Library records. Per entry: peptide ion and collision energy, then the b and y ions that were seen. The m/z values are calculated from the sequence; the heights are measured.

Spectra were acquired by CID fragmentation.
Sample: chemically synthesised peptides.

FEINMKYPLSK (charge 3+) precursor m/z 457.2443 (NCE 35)
147.11:1 y1; 174.12:1 y3²⁺; 222.64:2 y4²⁺; 234.14:2 y2;
277.12:34 b2; 304.18:1 y5²⁺; 347.23:1 y3; 368.22:2 y6²⁺;
382.19:1 b6²⁺; 390.20:2 b3; 433.74:3 y7²⁺; 444.28:16 y4;
463.73:1 b7²⁺; 490.77:20 y8²⁺; 504.25:1 b4; 512.25:1 b8²⁺;
568.79:1 b9²⁺; 607.34:14 y5; 611.83:100 y10²⁺; 612.31:100 b10²⁺;
635.29:3 b5; 735.44:3 y6; 763.38:2 b6; 866.48:3 y7;
926.44:1 b7; 980.52:1 y8; 1023.50:1 b8; 1093.61:1 y9;
1136.58:1 b9

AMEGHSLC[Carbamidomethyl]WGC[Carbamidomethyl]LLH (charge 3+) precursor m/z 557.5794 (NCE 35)
156.08:1 y1; 191.63:1 y3²⁺; 203.08:14 b2; 269.16:5 y2;
271.64:3 y4²⁺; 300.15:5 y5²⁺; 332.13:4 b3; 363.67:3 b7²⁺;
382.24:9 y3; 389.15:2 b4; 393.19:33 y6²⁺; 443.68:44 b8²⁺;
473.21:41 y7²⁺; 526.21:8 b5; 529.75:9 y8²⁺; 536.72:46 b9²⁺;
542.28:54 y4; 573.27:2 y9²⁺; 599.30:100 y5; 613.24:2 b6;
641.79:9 y10²⁺; 645.25:9 b11²⁺; 670.31:54 y11²⁺; 701.79:9 b12²⁺;
726.32:90 b7; 758.33:11 b13²⁺; 785.38:75 y6; 800.35:22 y13²⁺;
886.35:34 b8; 945.41:8 y7; 1058.49:1 y8; 1072.43:5 b9;
1129.46:1 b10; 1145.52:1 y9; 1282.58:1 y10; 1289.49:1 b11

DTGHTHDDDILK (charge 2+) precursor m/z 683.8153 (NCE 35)
217.08:1 b2; 260.20:7 y2; 325.14:1 b6²⁺; 373.28:14 y3;
411.16:8 b4; 428.21:1 y7²⁺; 440.17:1 b8²⁺; 478.74:1 y8²⁺;
488.31:19 y4; 497.68:11 b9²⁺; 512.21:10 b5; 547.27:15 y9²⁺;
554.22:16 b10²⁺; 575.78:21 y10²⁺; 603.33:18 y5; 610.76:8 b11²⁺;
626.30:100 y11²⁺; 649.27:7 b6; 718.36:11 y6; 764.30:13 b7;
855.42:27 y7; 879.32:17 b8; 956.47:30 y8; 994.35:25 b9;
1093.53:1 y9; 1107.43:18 b10; 1150.55:2 y10; 1220.52:20 b11

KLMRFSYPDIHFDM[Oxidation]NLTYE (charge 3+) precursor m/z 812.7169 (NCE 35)
242.19:1 b2; 265.17:2 b4²⁺; 311.12:14 y2; 373.23:1 b3;
382.22:1 b6²⁺; 412.17:4 y3; 463.75:2 b7²⁺; 512.28:1 b8²⁺;
525.26:1 y4; 529.33:1 b4; 569.79:8 b9²⁺; 593.25:1 y9²⁺;
626.33:4 b10²⁺; 639.30:3 y5; 676.40:3 b5; 694.86:7 b11²⁺;
707.30:1 y11²⁺; 755.83:3 y12²⁺; 768.40:6 b12²⁺; 786.33:3 y6;
825.91:6 b13²⁺; 837.36:1 y13²⁺; 899.43:3 b14²⁺; 901.36:1 y7;
926.49:2 b7; 954.41:1 y15²⁺; 956.45:8 b15²⁺; 1012.99:54 b16²⁺;
1023.54:1 b8; 1032.46:3 y16²⁺; 1048.43:1 y8; 1063.51:100 b17²⁺;
1097.98:1 y17²⁺; 1138.57:3 b9; 1145.05:31 b18²⁺; 1154.52:6 y18²⁺;
1185.49:1 y9; 1251.66:1 b10; 1298.57:2 y10; 1388.71:1 b11;
1413.60:1 y11; 1510.65:1 y12; 1535.78:1 b12; 1650.81:1 b13

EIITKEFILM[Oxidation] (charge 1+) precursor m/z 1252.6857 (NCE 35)
356.22:1 b3; 392.22:1 y3; 457.27:3 b4; 539.29:1 y4;
585.36:8 b5; 668.33:3 y5; 714.40:27 b6; 796.43:9 y6;
861.47:26 b7; 897.48:13 y7; 974.56:82 b8; 1010.56:6 y8;
1087.64:100 b9; 1123.64:3 y9

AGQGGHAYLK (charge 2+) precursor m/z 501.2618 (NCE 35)
147.11:4 y1; 257.12:7 b3; 260.20:14 y2; 290.14:1 b7²⁺;
314.15:5 b4; 316.18:1 y5²⁺; 344.69:1 y6²⁺; 371.17:2 b5;
373.20:3 y7²⁺; 423.26:24 y3; 437.23:31 y8²⁺; 465.74:67 y9²⁺;
494.30:24 y4; 508.23:5 b6; 579.26:18 b7; 631.36:15 y5;
688.38:25 y6; 742.33:25 b8; 745.40:100 y7; 855.41:60 b9;
873.46:9 y8; 930.48:1 y9

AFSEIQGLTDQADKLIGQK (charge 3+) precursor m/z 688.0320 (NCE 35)
219.11:3 b2; 275.17:1 y2; 306.14:1 b3; 332.19:1 y3;
343.73:1 y6²⁺; 401.25:1 y7²⁺; 435.19:1 b4; 436.76:1 y8²⁺;
445.28:1 y4; 500.79:1 y9²⁺; 548.27:3 b5; 558.31:1 y10²⁺;
558.36:1 y5; 665.37:3 y12²⁺; 676.33:8 b6; 686.46:1 y6;
693.88:3 y13²⁺; 733.35:1 b7; 752.87:1 b14²⁺; 757.91:17 y14²⁺;
801.48:1 y7; 809.41:1 b15²⁺; 814.45:17 y15²⁺; 846.44:1 b8;
872.52:1 y8; 878.98:11 y16²⁺; 922.49:100 y17²⁺; 947.48:1 b9;
958.49:1 b18²⁺; 996.03:1 y18²⁺; 1000.58:1 y9; 1062.51:1 b10;
1115.61:1 y10; 1190.57:1 b11; 1216.65:1 y11; 1261.61:1 b12;
1376.63:1 b13

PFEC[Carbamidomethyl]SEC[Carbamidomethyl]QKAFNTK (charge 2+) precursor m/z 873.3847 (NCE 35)
245.13:3 b2; 248.16:3 y2; 362.20:37 y3; 374.17:39 b3;
498.75:3 y8²⁺; 509.27:57 y4; 534.20:33 b4; 563.27:8 y9²⁺;
580.31:89 y5; 583.73:2 b9²⁺; 606.79:1 y10²⁺; 619.25:6 b10²⁺;
621.23:12 b5; 686.80:48 y11²⁺; 692.79:7 b11²⁺; 708.40:44 y6;
750.28:56 b6; 751.32:100 y12²⁺; 800.33:26 b13²⁺; 824.86:67 y13²⁺;
836.46:22 y7; 910.31:14 b7; 996.49:63 y8; 1038.37:30 b8;
1125.54:36 y9; 1166.46:54 b9; 1212.57:54 y10; 1237.50:49 b10;
1372.60:50 y11; 1384.57:60 b11; 1498.61:23 b12; 1501.64:21 y12;
1599.66:3 b13; 1648.71:2 y13

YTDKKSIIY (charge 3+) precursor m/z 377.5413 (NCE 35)
182.08:48 y1; 254.62:1 b4²⁺; 265.12:13 b2; 295.17:2 y2;
312.19:1 y5²⁺; 318.67:1 b5²⁺; 362.19:23 b6²⁺; 376.24:1 y6²⁺;
380.15:1 b3; 408.25:1 y3; 418.73:4 b7²⁺; 433.75:4 y7²⁺;
475.27:100 b8²⁺; 484.28:11 y8²⁺; 495.28:1 y4; 508.24:1 b4;
623.38:1 y5; 636.34:1 b5; 723.37:1 b6; 751.47:1 y6;
836.45:1 b7